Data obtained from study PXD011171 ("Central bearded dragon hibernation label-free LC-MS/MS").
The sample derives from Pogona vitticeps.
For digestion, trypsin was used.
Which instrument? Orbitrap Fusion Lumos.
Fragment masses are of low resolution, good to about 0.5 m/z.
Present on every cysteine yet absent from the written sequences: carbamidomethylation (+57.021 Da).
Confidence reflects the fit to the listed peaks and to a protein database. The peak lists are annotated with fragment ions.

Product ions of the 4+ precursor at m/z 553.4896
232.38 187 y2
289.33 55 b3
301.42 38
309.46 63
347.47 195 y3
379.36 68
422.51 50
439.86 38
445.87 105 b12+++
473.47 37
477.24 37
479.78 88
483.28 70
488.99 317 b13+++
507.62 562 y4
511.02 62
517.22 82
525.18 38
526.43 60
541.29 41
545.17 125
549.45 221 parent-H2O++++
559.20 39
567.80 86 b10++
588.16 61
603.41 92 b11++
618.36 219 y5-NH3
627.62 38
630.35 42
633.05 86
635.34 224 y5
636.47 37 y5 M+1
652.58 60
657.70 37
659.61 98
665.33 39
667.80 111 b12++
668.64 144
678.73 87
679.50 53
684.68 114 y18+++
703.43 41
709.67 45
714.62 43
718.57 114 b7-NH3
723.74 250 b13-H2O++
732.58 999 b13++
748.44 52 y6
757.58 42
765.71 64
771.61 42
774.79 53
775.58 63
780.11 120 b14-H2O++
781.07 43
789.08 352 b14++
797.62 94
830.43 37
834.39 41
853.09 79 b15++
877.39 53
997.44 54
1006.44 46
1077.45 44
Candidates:
* CGACGKTVYHAEEIQCN[Deamidated]GR 98%
Modifications: deamidation on N17
Formula: C88H139N29O32S3
Calculated monoisotopic mass: 2209.9303 Da
Mass error: -0.5 ppm
Intensity explained: 64%
Protein: Cysteine and glycine-rich protein 3 (CSRP3, A0A6J0SQ70)
Order taken from the database: G2-A3, C4-H10, G18-R19